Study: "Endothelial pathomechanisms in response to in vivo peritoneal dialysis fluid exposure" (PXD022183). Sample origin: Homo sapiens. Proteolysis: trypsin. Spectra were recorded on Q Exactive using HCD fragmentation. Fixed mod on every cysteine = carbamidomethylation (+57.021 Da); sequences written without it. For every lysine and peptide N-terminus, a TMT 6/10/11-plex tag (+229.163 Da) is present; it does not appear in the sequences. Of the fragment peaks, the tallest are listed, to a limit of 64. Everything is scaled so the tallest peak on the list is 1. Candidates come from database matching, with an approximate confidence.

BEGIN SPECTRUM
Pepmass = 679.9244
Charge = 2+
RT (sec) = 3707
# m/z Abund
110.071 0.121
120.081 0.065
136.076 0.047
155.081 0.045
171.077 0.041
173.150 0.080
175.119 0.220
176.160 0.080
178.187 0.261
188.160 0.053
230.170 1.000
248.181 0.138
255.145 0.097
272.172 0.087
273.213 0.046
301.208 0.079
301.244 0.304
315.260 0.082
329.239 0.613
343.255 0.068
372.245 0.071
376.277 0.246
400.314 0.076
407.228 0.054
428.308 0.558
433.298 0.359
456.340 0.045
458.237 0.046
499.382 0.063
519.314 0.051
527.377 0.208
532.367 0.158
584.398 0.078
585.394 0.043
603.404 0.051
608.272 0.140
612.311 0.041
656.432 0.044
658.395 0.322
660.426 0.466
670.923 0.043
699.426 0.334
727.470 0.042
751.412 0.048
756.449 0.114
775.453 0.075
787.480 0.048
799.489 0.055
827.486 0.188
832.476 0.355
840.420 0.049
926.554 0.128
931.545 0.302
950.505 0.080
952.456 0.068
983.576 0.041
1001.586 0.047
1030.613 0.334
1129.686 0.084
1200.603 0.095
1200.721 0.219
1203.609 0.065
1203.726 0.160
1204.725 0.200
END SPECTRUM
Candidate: VVVGDGAVGK [99%]
Modified residues: only the fixed ones; Elemental formula: C55[13C]8H109N13[15N]2O17; Theoretical neutral mass: 1357.8335 Da; Backbone bonds with an ion: 9 of 9; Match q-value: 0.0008; Neutral mass: 1357.834 Da; Order taken from the database: none
Explained peaks: y1 +K (376.28) | y2 +G (433.30) | y3 +V (532.37) | y4 +A (603.40) | y5 +G (660.43) | y6 +D (775.45) | y7 +G (832.48) | y8 +V (931.55) | y9 +V (1030.61) | b1 +V (329.24) | b2 +V (428.31) | b3 +V (527.38) | b4 +G (584.40) | b5 +D (699.43) | b6 +G (756.45) | b7 +A (827.49) | b8 +V (926.55) | b9 +G (983.58) | y4-H2O (585.39) | a1 (301.24) | a2 (400.31) | a3 (499.38) | a7 (799.49) | prec-H2O 2+ (670.92) | cleaved tag (230.17)